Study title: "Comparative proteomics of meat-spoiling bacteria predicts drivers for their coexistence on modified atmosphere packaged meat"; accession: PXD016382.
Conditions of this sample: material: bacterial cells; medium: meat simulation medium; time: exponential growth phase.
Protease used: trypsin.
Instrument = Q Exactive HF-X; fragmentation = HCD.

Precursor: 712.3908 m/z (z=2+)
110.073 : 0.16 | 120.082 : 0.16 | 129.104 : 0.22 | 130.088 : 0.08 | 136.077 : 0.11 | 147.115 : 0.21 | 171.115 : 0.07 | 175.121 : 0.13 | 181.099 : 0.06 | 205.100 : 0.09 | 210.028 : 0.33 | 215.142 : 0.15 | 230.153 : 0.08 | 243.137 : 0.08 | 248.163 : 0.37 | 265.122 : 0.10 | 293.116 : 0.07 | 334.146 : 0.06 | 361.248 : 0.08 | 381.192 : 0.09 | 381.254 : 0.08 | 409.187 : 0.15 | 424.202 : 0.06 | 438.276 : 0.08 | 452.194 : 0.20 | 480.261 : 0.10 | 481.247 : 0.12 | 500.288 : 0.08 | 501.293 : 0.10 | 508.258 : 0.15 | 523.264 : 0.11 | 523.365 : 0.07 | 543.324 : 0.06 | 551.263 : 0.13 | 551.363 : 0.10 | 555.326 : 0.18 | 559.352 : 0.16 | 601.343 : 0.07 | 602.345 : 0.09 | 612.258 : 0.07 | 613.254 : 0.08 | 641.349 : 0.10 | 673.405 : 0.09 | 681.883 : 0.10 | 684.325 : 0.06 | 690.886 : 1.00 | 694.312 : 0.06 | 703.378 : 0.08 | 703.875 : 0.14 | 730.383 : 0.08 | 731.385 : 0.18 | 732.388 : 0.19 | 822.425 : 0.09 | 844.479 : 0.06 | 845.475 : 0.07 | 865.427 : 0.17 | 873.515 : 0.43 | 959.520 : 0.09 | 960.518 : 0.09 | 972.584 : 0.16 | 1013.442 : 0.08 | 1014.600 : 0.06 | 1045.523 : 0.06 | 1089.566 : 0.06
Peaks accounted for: 147.115: y1, 248.163: y2, 361.248: y3, 559.352: y5, 873.515: y8, 972.584: y9, 555.326: y10^2+, 641.349: y12^2+, 452.194: b4, 551.263: b5, 865.427: b8, 129.104: y1-H2O, 130.088: y1-NH3, 230.153: y2-H2O, 1045.523: b10-H2O, 523.264: b10-H2O^2+, 424.202: a4, 703.378: precursor-H2O^2+, 703.875: precursor-NH3^2+, 409.187: internal GDHV, 110.073: H immonium
Possible identities:
#1 [+43.0058]-VGDHVSINPTITK: fairly high
Calculated monoisotopic mass: 1422.7467 Da | Precursor error: +14.3 ppm | Intensity explained: 39% | Cleavages seen: 8 of 12 | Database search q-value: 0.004 | Observed mass: 1422.767 Da | Order not fixed by the main ion series: G2-D3, S6-N8, P9-T10